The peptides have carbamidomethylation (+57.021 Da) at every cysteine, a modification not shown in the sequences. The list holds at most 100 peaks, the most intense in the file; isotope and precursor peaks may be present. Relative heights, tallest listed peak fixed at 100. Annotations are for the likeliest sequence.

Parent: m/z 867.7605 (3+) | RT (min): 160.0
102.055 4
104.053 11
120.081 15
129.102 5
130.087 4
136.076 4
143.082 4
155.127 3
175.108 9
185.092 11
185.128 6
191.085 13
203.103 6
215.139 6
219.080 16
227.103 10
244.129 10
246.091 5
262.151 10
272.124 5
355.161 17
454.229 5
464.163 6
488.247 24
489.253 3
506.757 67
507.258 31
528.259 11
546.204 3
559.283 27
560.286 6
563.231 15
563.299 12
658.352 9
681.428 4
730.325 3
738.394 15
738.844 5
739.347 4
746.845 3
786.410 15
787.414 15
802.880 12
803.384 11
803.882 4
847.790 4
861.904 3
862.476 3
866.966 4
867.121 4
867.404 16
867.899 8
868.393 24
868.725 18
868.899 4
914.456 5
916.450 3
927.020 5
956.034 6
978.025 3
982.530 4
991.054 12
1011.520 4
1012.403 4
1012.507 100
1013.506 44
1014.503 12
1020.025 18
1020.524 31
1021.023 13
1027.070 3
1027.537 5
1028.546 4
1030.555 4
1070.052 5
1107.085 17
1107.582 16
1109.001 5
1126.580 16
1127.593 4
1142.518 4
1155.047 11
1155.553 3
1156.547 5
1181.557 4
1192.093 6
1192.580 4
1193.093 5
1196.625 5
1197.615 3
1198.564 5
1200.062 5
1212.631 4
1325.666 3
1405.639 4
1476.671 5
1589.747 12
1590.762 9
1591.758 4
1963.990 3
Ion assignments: 102.055 is E immonium; 104.053 is M immonium; 185.128 is internal-AL; 191.085 is a2; 219.080 is b2; 227.103 is internal-PE; 246.091 is internal-MN; 262.151 is y2; 355.161 is internal-PEQ; 454.229 is internal-PEQV; 464.163 is b4; 488.247 is y4; 489.253 is y4 isotope; 506.757 is y9++; 507.258 is y9++ isotope; 546.204 is b5-NH3; 559.283 is y5; 560.286 is y5 isotope; 563.231 is b5; 563.299 is y10++; 658.352 is y6; 730.325 is b14-NH3++; 738.844 is b14++; 739.347 is b14++ isotope; 786.410 is y7; 787.414 is y7 isotope; 1012.507 is y9; 1013.506 is y9 isotope; 1014.503 is y9 2nd isotope; 1020.025 is y19++; 1020.524 is y19++ isotope; 1021.023 is y19++ 2nd isotope; 1126.580 is y21++; 1192.093 is y22++; 1196.625 is y11; 1325.666 is y12; 1405.639 is b13; 1476.671 is b14; 1963.990 is y18-H2O
Possible identities:
- SMMNVGQTAEKVEALPEQVAPESR 99%
Molecular formula: C108H181N31O39S2 | Mass error: +0.9 ppm | Intensity explained: 59% | Bonds covered: 13 of 23 | Protein match: Nucleus accumbens-associated protein 1 (NACC1, Q96RE7) | Taxon: Homo sapiens | Residues whose order the peaks leave open: S1-M2, G6-V12, P16-E17, P21-E22, S23-R24

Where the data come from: The specimen is from Homo sapiens. Precursor fragmentation: HCD.